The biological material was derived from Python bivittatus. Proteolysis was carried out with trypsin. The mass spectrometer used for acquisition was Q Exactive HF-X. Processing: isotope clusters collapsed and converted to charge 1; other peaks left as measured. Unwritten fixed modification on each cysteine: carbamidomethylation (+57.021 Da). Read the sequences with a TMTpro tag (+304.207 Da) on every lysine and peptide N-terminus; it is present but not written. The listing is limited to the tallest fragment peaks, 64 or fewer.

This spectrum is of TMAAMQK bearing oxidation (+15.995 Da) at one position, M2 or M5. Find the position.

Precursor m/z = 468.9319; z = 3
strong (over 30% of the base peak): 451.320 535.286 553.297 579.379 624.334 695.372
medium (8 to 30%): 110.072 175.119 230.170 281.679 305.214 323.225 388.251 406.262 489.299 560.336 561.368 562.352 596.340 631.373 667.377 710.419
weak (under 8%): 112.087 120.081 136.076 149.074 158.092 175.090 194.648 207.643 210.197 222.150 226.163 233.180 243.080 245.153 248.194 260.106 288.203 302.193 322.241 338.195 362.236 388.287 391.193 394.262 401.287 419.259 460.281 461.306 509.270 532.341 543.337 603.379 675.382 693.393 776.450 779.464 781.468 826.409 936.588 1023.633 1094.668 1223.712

Checked against b2 at 553.297, b3 at 624.334 and b4 at 695.372: M2 fits, no fit for M5. The site is M2, that is, TM[+15.9949]AAMQK.

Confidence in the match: 0.99
Interpreted peaks: 226.16 is y1^2; 260.11 is internal-MQ; 281.68 is y2-17^2; 305.21 is intact tag; 406.26 is b1; 451.32 is y1; 489.30 is b2-64; 535.29 is b2-18; 553.30 is b2; 560.34 is b3-64; 561.37 is y2-18; 562.35 is y2-17; 579.38 is y2; 596.34 is a3; 624.33 is b3; 631.37 is b4-64; 667.38 is a4; 693.39 is y3-17; 695.37 is b4; 710.42 is y3; 826.41 is b5